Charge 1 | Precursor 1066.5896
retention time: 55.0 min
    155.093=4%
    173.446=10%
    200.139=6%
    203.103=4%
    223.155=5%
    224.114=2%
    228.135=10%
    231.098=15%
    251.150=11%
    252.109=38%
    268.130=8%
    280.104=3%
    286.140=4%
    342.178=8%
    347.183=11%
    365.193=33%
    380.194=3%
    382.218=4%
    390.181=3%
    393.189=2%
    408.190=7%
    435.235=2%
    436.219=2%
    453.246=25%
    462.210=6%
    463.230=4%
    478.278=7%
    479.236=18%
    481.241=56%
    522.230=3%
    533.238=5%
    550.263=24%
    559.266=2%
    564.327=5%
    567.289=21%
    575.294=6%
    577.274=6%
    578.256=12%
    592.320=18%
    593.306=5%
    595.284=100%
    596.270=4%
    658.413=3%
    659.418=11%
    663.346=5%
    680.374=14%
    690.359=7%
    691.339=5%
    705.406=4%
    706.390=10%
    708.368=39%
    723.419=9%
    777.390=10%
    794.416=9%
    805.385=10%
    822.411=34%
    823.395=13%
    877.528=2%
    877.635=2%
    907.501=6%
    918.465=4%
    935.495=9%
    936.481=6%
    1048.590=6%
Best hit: TEIHNINII (99%)
Modifications: none
Calculated mass: 1065.5819 Da
Bond coverage: 7 of 8
Source protein: Outer kinetochore KNL1 complex subunit KNL1 (KNL1, Q8NG31)
Protein's organism: Homo sapiens
Residues the ladder does not order: T1-E2
Identified fragments: {"200.139": "internal NI-CO", "203.103": "a2", "223.155": "internal IH-CO", "224.114": "internal HN-CO", "228.135": "internal NI", "231.098": "b2", "251.150": "internal IH", "252.109": "internal HN", "342.178": "internal NIN", "365.193": "internal IHN", "380.194": "internal EIH", "453.246": "a4", "463.230": "b4-H2O", "478.278": "internal IHNI", "479.236": "internal HNIN", "481.241": "b4", "567.289": "a5", "577.274": "b5-H2O", "578.256": "b5-NH3", "595.284": "b5", "680.374": "a6", "690.359": "b6-H2O", "691.339": "b6-NH3", "706.390": "y6-NH3", "708.368": "b6", "723.419": "y6", "794.416": "a7", "805.385": "b7-NH3", "822.411": "b7", "907.501": "a8", "918.465": "b8-NH3", "935.495": "b8"}

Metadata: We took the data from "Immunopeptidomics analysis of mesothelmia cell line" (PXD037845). Species sampled: Homo sapiens. No protease digestion was performed before the peptides were measured. The instrument in this experiment was Orbitrap Fusion.